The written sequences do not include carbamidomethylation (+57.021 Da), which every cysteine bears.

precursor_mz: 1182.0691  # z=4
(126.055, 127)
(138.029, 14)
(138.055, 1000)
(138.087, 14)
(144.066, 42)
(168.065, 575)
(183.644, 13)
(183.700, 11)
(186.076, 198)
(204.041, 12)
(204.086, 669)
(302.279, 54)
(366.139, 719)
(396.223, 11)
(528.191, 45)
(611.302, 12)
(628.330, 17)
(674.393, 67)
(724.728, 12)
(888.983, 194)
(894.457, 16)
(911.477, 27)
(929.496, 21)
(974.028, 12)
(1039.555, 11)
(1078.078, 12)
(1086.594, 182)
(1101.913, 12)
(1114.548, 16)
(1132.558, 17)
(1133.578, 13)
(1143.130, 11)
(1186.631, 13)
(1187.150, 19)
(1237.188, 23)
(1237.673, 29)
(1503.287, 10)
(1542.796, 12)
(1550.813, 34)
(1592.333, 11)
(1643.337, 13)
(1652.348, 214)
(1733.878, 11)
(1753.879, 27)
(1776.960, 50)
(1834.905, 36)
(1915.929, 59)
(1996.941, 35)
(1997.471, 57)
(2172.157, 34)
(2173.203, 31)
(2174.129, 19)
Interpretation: IADTN[Glycan:HexNAc4Hex5]ITSIPQGLPPSLTELHLDGNKISR at M+2
Confidence: 90%
Molecular formula: C197H328N42O90; Intensity explained: 87%; Bond coverage: 8 of 28; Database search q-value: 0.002; Protein match: Decorin (DCN, P07585); Organism: Homo sapiens; Order not shown by the fragments: I1-I6, P10-Q11, G12-L13, P14-L20, H21-D23, G24-R29
Identified fragments: 674.393 = y6; 1039.555 = y9; 1776.960 = y16; 888.983 = y16(2+); 974.028 = y18(2+); 2172.157 = y20; 1086.594 = y20(2+); 724.728 = y20(3+); 1143.130 = y21(2+); 1186.631 = y22(2+); 1237.188 = y23(2+); 628.330 = b6; 929.496 = b9; 1078.078 = y20-17(2+); 611.302 = b6-17; 911.477 = b9-18; 138.055 = HexNAc fragment oxonium; 144.066 = HexNAc fragment oxonium; 168.065 = HexNAc-2H2O oxonium; 186.076 = HexNAc-H2O oxonium; 204.086 = HexNAc oxonium; 366.139 = HexHexNAc oxonium; 528.191 = Hex2HexNAc oxonium; 1101.913 = Y1(3+); 1550.813 = Y0(2+); 1652.348 = Y1(2+); 1834.905 = Y3(2+); 396.223 = int(IPQG)

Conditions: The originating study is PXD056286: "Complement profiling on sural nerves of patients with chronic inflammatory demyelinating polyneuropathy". The analysed material came from Homo sapiens. The sample: material: sural nerve. Peptides were produced with trypsin as the protease. Fragmentation by HCD; spectra measured on Q Exactive HF.